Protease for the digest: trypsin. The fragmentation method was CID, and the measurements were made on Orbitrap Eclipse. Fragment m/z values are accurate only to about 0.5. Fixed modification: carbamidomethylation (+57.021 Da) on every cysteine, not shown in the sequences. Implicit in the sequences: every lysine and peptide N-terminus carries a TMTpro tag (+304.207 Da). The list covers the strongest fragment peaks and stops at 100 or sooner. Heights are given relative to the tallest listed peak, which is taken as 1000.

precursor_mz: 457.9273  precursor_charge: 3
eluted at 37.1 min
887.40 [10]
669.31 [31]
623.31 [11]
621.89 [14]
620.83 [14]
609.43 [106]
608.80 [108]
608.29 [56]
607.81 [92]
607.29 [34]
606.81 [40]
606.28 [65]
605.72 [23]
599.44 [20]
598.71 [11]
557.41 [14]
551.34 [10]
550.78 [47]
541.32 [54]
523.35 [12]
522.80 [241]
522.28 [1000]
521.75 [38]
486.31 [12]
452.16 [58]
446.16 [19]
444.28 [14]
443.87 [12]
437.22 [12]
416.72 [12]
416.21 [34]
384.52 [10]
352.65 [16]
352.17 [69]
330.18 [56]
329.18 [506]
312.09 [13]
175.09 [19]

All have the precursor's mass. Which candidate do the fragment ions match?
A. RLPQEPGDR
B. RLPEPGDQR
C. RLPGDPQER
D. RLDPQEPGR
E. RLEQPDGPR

Pick E, RLEQPDGPR. Matching the b and y ions to the spectrum gives 3 for A, 2 for B, 2 for C, 4 for D and 10 for E.

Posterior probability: 99%
Annotated peaks: 329.18 (y3 +GPR), 541.32 (y5 +PD), 669.31 (y6 +Q), 352.17 (b3^2+ +RLE), 416.21 (b4^2+ +Q), 522.28 (b6^2+ +PD), 550.78 (b7^2+ +G), 452.16 (prec-H2O^3+)